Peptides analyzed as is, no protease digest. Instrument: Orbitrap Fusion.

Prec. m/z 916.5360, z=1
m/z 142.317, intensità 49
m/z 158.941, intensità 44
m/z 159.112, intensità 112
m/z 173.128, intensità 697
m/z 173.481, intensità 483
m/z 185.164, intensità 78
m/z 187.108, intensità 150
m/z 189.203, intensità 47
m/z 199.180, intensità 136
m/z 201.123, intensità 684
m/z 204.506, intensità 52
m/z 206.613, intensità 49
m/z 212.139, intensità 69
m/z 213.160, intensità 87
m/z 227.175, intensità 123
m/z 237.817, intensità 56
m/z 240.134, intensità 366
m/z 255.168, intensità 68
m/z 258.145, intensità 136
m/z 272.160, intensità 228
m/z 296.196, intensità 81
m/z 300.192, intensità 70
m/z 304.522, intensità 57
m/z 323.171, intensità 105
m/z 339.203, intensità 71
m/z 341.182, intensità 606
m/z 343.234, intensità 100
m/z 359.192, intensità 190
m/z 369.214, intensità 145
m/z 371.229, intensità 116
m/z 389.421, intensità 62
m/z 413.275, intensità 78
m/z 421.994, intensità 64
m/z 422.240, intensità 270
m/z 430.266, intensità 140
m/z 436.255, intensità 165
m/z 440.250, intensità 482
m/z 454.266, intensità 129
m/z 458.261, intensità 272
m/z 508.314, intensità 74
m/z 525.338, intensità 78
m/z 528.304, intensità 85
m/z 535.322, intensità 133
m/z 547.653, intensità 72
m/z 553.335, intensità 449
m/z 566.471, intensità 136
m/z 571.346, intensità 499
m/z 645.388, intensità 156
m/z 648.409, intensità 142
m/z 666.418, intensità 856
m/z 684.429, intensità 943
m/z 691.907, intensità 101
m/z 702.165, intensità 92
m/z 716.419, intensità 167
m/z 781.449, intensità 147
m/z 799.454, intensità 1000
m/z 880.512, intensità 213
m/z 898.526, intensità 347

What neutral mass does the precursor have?
915.529 Da = 1 × (m/z − 1.00728).

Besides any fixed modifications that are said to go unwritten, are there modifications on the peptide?
No modifications to list.

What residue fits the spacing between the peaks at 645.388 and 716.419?
Here the gap is 71.031, a match for alanine (A) with its residue mass of 71.037.

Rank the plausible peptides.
{"TVASVLLDV": "confident"}

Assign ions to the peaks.
159.112	SV-CO internal
173.128	a2
185.164	VL-CO internal
187.108	SV internal
199.180	LL-CO internal
201.123	b2
213.160	VL internal
227.175	LL internal
240.134	VAS-H2O internal
258.145	VAS internal
272.160	b3
300.192	SVL internal
341.182	b4-H2O
359.192	b4
371.229	ASVL internal
413.275	SVLL internal
430.266	a5
440.250	b5-H2O
458.261	b5
553.335	b6-H2O
571.346	b6
645.388	y6
666.418	b7-H2O
684.429	b7
716.419	y7
781.449	b8-H2O
799.454	b8
898.526	parent-H2O

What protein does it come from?
Phosphatidylinositol N-acetylglucosaminyltransferase subunit Q (PIGQ, Q9BRB3), residues 278 to 286.

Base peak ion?
The m/z 799.454 peak is b8, meaning the first 8 residues (TVASVLLD), charge 1+.

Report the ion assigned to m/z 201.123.
The ion b2 gives the peak at m/z 201.123; it corresponds to the first 2 residues (TV), charge 1+.